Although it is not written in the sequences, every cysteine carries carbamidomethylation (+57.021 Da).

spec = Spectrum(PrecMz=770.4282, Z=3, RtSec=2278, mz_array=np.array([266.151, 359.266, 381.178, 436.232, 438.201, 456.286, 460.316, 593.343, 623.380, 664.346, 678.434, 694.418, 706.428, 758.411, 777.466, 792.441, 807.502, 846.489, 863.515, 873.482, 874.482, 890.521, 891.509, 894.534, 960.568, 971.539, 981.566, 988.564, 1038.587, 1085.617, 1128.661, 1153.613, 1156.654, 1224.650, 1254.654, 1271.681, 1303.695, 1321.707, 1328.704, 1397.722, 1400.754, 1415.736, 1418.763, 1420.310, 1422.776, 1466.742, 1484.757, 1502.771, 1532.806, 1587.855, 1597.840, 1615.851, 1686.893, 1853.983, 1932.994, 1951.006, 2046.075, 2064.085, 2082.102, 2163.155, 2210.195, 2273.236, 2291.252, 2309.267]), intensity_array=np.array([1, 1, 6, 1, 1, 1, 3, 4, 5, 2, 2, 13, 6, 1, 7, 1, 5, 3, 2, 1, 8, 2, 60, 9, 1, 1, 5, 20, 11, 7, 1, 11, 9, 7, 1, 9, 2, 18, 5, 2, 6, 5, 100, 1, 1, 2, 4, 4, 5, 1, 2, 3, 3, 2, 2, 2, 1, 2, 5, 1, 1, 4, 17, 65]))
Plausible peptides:
1. VKVQ(deam)HIANPPADGSSIAYTLVK (prob. 0.80)
2. something unlisted (prob. 0.20)
Precursor neutral mass: 2308.263 Da
Explained peaks: int. PPA (266.151) | y3 (359.266) | int. PPAD (381.178) | int. HIAN (436.232) | int. PPADG (438.201) | b4 (456.286) | y4 (460.316) | b5 (593.343) | y5 (623.380) | a6 (678.434) | y6 (694.418) | b6 (706.428) | b7 (777.466) | y7 (807.502) | a8 (863.515) | b8-NH3 (874.482) | b8 (891.509) | y8 (894.534) | a9 (960.568) | b9-NH3 (971.539) | y9 (981.566) | b9 (988.564) | y10 (1038.587) | b10 (1085.617) | a11 (1128.661) | y11 (1153.613) | b11 (1156.654) | y12 (1224.650) | b12-NH3 (1254.654) | b12 (1271.681) | y13-H2O (1303.695) | y13 (1321.707) | b13 (1328.704) | b14-H2O (1397.722) | y14-H2O (1400.754) | b14 (1415.736) | y14 (1418.763) | b15-H2O (1484.757) | b15 (1502.771) | y15 (1532.806) | a16 (1587.855) | b16-H2O (1597.840) | b16 (1615.851) | b17 (1686.893) | y18 (1853.983) | b19-H2O (1932.994) | b19 (1951.006) | b20-H2O (2046.075) | b20 (2064.085) | y20 (2082.102) | b21 (2163.155) | y21 (2210.195) | prec (2309.267)

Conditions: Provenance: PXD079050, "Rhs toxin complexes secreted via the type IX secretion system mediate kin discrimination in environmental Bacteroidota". Origin (species): Chryseobacterium nematophagum. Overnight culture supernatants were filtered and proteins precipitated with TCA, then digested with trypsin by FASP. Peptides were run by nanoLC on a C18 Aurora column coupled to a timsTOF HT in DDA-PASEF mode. The sample: material: culture supernatant (secreted proteins); genotype: wild type; time: overnight culture; extract: TCA precipitation. Digested with trypsin. The peptides were measured on timsTOF HT.